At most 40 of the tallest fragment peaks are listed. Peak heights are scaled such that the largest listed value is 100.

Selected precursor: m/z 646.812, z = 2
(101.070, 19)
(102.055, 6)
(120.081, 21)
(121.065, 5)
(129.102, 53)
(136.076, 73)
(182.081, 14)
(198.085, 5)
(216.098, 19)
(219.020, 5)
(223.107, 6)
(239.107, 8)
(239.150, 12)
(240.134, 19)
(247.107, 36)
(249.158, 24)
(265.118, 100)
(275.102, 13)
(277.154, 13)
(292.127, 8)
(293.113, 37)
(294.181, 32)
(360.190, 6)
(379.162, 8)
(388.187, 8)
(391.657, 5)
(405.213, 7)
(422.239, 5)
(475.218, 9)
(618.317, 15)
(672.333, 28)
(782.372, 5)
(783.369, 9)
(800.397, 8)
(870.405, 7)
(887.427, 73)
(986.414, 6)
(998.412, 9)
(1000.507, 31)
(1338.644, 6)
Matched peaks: 294.181 y2 +KF | 422.239 y3 +Q | 672.333 y5 +SY | 800.397 y6 +Q | 887.427 y7 +S | 1000.507 y8 +L | 293.113 b2 +EY | 277.154 y2-17 | 405.213 y3-17 | 783.369 y6-17 | 870.405 y7-17 | 275.102 b2-18 | 388.187 b3-18 | 475.218 b4-18 | 102.055 a1 | 265.118 a2 | 198.085 SQ-18 internal | 216.098 SQ internal | 292.127 YQ internal | 379.162 QSY internal | 101.070 imm(Q) | 120.081 imm(F) | 136.076 imm(Y)
Likeliest peptide: EYLSQSYQKF, 0.99
Formula: C60H85N13O19
Monoisotopic mass: 1291.6085 Da
Bond coverage: 6 of 9
Protein's organism: Homo sapiens
Precursor neutral mass: 1291.609 Da
Order taken from the database: E1-Y2, S6-Y7, K9-F10

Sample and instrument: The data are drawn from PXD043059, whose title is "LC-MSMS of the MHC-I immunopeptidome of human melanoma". The sample originates from Homo sapiens. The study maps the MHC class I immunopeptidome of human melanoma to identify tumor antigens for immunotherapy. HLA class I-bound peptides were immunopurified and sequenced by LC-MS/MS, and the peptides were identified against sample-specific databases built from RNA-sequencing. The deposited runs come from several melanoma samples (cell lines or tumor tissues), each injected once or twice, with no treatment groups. Sample details: extract: MHC class I immunoprecipitated peptides. There was no protease digestion in this experiment. Measurements were performed with orbitrap as the instrument.